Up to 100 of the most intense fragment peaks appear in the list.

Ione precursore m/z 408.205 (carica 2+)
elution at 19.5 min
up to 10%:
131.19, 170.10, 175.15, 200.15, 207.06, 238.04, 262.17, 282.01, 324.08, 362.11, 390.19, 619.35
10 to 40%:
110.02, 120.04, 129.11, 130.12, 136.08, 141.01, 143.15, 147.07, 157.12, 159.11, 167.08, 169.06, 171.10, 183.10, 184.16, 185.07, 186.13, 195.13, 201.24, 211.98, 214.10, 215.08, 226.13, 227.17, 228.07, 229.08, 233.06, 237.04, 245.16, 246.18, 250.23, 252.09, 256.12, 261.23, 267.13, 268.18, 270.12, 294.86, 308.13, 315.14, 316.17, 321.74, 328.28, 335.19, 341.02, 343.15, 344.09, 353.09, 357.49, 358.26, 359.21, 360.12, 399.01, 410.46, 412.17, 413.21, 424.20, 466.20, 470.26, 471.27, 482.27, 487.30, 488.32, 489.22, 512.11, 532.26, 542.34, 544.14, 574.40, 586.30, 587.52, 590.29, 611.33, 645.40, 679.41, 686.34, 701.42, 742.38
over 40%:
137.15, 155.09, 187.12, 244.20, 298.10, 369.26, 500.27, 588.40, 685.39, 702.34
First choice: EGEMTLK(+8) (99%)
Mods: a heavy SILAC label on K7
Monoisotopic mass: 814.3986 Da
Intensity explained: 25%
Backbone bonds with an ion: 6 of 6
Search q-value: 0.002
Protein: Proteasome subunit alpha type-4 (PSMA4, P25789)
Species: Homo sapiens
Stretches of unproven order: none
Interpreted peaks: y1-H2O = 137.15, y1 = 155.09, a2 = 159.11, b2-H2O = 169.06, b2 = 187.12, y2-H2O = 250.23, y2 = 268.18, b3-H2O = 298.10, y3 = 369.26, y4 = 500.27, y6 = 686.34

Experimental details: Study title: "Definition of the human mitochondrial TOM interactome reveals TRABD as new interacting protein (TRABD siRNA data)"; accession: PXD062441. Taxonomy: Homo sapiens. Recorded for this sample: strain: HEK293 Flp-In T-REx; material: whole cell lysate; medium: SILAC DMEM high glucose with 10% dialyzed FBS; time: 72 h after siRNA transfection; silac mix: TRABD siRNA versus non-targeting siRNA. The peptides result from digestion with trypsin. The measurements used Orbitrap Ascend as the mass spectrometer and HCD for fragmentation. Expect fragment mass errors of up to 0.5 m/z.